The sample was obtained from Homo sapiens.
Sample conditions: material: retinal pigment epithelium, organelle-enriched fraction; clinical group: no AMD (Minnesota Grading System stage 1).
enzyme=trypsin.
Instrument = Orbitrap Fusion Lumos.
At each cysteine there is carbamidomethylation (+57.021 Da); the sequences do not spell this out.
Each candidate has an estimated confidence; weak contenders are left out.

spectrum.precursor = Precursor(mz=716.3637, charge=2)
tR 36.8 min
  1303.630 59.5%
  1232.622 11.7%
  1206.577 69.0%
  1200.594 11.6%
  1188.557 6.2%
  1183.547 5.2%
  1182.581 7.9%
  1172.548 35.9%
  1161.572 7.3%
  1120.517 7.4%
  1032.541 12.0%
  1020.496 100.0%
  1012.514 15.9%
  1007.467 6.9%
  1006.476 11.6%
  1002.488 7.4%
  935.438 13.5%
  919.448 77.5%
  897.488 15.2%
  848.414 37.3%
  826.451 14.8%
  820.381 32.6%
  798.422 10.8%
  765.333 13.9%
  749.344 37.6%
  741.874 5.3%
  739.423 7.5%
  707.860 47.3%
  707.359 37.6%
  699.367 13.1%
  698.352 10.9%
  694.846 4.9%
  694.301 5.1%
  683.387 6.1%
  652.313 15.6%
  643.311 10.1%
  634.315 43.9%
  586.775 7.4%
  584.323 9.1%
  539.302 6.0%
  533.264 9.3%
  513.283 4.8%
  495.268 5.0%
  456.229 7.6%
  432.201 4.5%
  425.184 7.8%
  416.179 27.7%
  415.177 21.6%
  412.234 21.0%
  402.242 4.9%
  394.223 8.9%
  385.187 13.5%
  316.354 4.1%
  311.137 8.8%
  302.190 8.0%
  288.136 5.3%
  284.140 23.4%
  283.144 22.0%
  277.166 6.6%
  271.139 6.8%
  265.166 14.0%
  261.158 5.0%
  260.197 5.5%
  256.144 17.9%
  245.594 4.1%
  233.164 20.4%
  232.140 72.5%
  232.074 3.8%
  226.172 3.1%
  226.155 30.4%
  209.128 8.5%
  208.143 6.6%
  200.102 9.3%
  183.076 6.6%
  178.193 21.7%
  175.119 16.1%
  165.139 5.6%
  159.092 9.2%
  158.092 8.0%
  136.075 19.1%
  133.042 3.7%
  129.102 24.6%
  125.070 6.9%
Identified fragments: y1 +R (175.119), y2 +G (232.140), y5 +SVD (533.264), y6 +T (634.315), y7 +D (749.344), y8 +V (848.414), y9 +A (919.448), y10 +T (1020.496), y11 +W (1206.577), y12 +P (1303.630), y12++ (652.313), b2 +KP (226.155), b3 +W (412.234), b4 +T (513.283), b5 +A (584.323), b6 +V (683.387), b7 +D (798.422), b11 (1200.594), y1-NH3 (158.092), y10-H2O (1002.488), y11-H2O (1188.557), y12-H2O++ (643.311), b2-H2O (208.143), b2-NH3 (209.128), b3-H2O (394.223), b4-H2O (495.268), b11-H2O (1182.581), parent-H2O++ (707.359), parent-NH3++ (707.860), internal PW-CO (256.144), internal PW (284.140), internal WT (288.136), internal PWT (385.187), immonium W (159.092)
Rank 1: KPWTAVDTSVDGR (confidence 99%)
Modified residues: none; Formula: C62H98N18O21; Calculated monoisotopic mass: 1430.7154 Da; Precursor error: -1.8 ppm; Explained intensity: 61%; Bond coverage: 10 of 12; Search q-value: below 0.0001; From protein: Cation-independent mannose-6-phosphate receptor (IGF2R, P11717); Location: 1104-1116; Protein's organism: Homo sapiens; Order taken from the database: S9-D11